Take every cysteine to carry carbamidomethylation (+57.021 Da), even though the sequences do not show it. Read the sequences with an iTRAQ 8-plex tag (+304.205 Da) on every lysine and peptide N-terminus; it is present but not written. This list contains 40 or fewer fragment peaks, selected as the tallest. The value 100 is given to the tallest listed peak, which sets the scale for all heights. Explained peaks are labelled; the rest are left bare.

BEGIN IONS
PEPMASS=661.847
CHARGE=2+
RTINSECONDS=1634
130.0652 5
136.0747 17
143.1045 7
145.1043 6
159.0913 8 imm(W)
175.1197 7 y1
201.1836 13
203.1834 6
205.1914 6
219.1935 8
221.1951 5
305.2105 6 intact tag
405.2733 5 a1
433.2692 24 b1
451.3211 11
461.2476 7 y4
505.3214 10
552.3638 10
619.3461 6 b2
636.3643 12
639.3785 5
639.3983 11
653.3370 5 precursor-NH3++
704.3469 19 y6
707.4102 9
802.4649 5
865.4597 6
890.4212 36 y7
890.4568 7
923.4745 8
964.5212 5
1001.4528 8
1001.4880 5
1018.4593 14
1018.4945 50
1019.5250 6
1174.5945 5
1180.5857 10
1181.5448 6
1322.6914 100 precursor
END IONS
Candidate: QWGWTQGR
Estimated confidence: secure
Mods: only the fixed ones
Monoisotopic mass: 1321.6834 Da
Backbone bonds with an ion: 4 of 7
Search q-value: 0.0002
Precursor neutral mass: 1321.679 Da
Residues the ladder does not order: G3-W4, T5-G7

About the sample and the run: Taxonomy: Felis catus. Sample details: time: 7 days post-infection. Cleavage enzyme: trypsin. Tandem mass spectra were obtained on TripleTOF 5600.